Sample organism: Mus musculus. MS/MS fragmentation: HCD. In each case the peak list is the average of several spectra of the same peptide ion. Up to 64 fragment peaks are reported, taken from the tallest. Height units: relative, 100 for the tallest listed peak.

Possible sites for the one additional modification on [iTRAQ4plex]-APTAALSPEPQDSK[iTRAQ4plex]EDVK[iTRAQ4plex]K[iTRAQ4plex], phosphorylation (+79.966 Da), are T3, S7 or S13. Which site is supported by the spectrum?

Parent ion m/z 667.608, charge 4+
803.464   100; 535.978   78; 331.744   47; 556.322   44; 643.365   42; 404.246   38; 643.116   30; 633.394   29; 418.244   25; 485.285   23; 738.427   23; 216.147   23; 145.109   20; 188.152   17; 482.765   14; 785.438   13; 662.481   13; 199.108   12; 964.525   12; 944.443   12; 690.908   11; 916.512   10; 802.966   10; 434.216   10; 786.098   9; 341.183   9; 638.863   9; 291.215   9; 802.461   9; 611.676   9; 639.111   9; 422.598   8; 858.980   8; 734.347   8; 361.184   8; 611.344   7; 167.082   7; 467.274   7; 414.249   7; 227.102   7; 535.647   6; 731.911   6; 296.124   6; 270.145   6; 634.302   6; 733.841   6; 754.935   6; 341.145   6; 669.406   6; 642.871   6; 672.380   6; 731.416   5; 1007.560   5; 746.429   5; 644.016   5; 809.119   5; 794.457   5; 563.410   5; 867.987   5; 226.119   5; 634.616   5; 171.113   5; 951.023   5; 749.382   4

S7 bears the modification, and the peptide is [iTRAQ4plex]-APTAALS[Phospho]PEPQDSK[iTRAQ4plex]EDVK[iTRAQ4plex]K[iTRAQ4plex]. Take b3 at 414.249, b4 at 485.285 and b5 at 556.322: this evidence fits S7 and not T3. Placement on S7 fits y10^3 at 535.978, y7^2 at 633.394 and y10^2 at 803.464; placement on S13 does not.

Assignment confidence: confident
Fragment ions: 145.109 is cleaved tag, 171.113 is internal PT-CO, 188.152 is a1, 199.108 is internal PT, 216.147 is b1, 226.119 is internal PQ, 227.102 is internal PE, 270.145 is internal PTA, 291.215 is y1, 331.744 is y3^2, 341.145 is internal PQD, 341.183 is internal PTAA, 414.249 is b3, 422.598 is y7^3, 467.274 is b4-H2O, 485.285 is b4, 535.978 is y10^3, 556.322 is b5, 563.410 is y2, 611.344 is y12^3, 611.676 is y12^3 isotope, 633.394 is y7^2, 643.116 is prec-H3PO4^4, 643.365 is prec-H3PO4^4 isotope, 662.481 is y3, 669.406 is b6, 690.908 is y8^2, 738.427 is b7-H3PO4, 746.429 is y9-NH3^2, 754.935 is y9^2, 794.457 is y10-H2O^2, 803.464 is y10^2, 858.980 is y11-H2O^2, 867.987 is y11^2, 916.512 is y12^2, 951.023 is y13-H3PO4^2, 964.525 is b9-H3PO4, 1007.560 is y14-H3PO4^2